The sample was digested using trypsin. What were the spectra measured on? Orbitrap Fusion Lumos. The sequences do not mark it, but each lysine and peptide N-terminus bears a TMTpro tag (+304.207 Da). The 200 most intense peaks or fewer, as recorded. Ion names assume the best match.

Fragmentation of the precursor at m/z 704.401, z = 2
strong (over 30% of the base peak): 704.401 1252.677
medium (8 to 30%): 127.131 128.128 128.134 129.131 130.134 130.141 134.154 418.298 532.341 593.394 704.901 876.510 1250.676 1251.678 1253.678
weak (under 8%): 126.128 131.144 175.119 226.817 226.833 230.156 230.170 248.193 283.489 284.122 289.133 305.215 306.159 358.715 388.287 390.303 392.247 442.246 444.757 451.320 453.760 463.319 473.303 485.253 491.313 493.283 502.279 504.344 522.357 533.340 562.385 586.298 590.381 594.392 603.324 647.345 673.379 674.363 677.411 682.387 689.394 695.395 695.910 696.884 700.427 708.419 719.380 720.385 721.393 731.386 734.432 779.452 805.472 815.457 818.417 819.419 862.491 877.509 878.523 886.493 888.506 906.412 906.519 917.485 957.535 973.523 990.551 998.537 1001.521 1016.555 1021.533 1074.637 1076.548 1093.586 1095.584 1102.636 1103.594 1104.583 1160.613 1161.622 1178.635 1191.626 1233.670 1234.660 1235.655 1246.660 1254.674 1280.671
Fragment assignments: reporter ion 126.13, reporter ion 127.13, reporter ion 128.13, reporter ion 128.13, reporter ion 129.13, reporter ion 130.13, reporter ion 130.14, reporter ion 131.14, reporter ion 134.15, y1 175.12, y2-NH3 289.13, whole tag 305.22, y2 306.16, b1 392.25, a2 463.32, b2-H2O 473.30, y4-NH3 485.25, b2 491.31, y4 502.28, a3 562.39, y5-NH3 586.30, b3 590.38, y5 603.32, y6 674.36, b4 677.41, precursor-H2O^2+ 695.40, precursor^2+ 704.40, precursor^2+ M+1 704.90, y7 731.39, b5 734.43, b6 805.47, y8 818.42, y8 M+1 819.42, a7 878.52, b7-H2O 888.51, b7 906.52, y9 917.49, y10-H2O 998.54, y10 1016.56, b9 1102.64, b10 1233.67
Leading candidate: SVVSGATPVMR (0.99)
Modified residues: only the fixed ones; Calculated mass: 1406.7876 Da; Bonds covered: 9 of 10; Order not fixed by the main ion series: P8-V9
Probably mixed in: LNPADAAK (2+, m/z 704.42): y1 451.32, y2 522.36, b2 532.34, y3 593.39, b4 700.43, y4 708.42, y5 779.45, b5 815.46, y6 876.51, b6 886.49, b7 957.54, y7 990.55